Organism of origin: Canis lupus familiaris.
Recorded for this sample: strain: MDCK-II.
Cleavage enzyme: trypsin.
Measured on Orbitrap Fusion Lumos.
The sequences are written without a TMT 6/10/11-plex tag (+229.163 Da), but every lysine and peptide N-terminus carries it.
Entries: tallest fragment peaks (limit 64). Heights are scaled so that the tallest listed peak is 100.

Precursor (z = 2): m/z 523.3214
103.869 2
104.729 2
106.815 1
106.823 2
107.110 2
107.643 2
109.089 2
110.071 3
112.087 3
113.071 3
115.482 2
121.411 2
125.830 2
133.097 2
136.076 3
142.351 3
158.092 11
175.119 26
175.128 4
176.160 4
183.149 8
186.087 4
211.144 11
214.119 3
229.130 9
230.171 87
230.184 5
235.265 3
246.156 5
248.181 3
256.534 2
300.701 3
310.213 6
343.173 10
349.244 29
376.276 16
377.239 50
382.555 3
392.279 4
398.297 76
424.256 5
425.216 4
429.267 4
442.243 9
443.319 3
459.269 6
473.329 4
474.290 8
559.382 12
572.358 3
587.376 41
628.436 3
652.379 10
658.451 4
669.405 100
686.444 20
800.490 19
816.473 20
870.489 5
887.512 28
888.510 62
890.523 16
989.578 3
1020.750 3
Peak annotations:
mz,ion
112.087,imm R-17
158.092,y1-17
175.119,y1
183.149,int PI-28
186.087,int NA
211.144,int PI
214.119,int VN
229.130,y2-17
230.171,whole tag
246.156,y2
310.213,int PIV
343.173,y3-17
349.244,a1
377.239,b1
424.256,int PIVN
442.243,y4-17
459.269,y4
474.290,b2
559.382,a3
572.358,y5
587.376,b3
652.379,y6-17
658.451,a4
669.405,y6
686.444,b4
800.490,b5
Candidate: FPIVNAR (99%)
Modifications: only the fixed ones; Formula: C46[13C]4H81N12[15N]O11; Precursor mass error: -0.1 ppm; Intensity explained: 62%; Backbone bonds with an ion: 6 of 6; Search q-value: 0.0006; Residues whose order the peaks leave open: none